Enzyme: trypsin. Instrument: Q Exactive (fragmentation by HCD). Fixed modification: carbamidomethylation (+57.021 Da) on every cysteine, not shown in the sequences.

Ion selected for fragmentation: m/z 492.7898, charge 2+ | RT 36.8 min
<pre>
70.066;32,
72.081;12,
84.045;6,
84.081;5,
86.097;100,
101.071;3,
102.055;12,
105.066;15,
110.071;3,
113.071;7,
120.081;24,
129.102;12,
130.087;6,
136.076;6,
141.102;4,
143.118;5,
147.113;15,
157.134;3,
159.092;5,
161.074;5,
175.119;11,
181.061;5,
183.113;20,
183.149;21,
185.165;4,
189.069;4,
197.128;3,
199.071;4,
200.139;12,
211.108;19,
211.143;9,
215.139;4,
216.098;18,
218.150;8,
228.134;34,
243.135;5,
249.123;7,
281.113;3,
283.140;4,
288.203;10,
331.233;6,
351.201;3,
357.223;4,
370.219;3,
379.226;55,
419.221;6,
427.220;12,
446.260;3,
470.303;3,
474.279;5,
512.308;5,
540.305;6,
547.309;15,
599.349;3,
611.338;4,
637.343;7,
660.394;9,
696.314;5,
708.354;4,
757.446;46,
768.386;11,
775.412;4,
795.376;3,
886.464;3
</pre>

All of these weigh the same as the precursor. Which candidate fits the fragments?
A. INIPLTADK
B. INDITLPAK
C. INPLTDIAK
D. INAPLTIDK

Selected: C, INPLTDIAK. Looking at matched b and y ions, we get 5 for A, 5 for B, 9 for C and 4 for D.

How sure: almost certain
Identified fragments:
- 147.113: y1
- 218.150: y2
- 331.233: y3
- 446.260: y4
- 547.309: y5
- 660.394: y6
- 757.446: y7
- 379.226: y7++
- 228.134: b2
- 129.102: y1-H2O
- 130.087: y1-NH3
- 370.219: y7-H2O++
- 211.108: b2-NH3
- 200.139: a2
- 183.149: internal PL-CO
- 197.128: internal LT-H2O
- 211.143: internal PL
- 215.139: internal LT
- 427.220: internal PLTD
- 540.305: internal PLTDI
- 611.338: internal PLTDIA
- 70.066: immonium P
- 84.081: immonium K-NH3
- 86.097: immonium L/I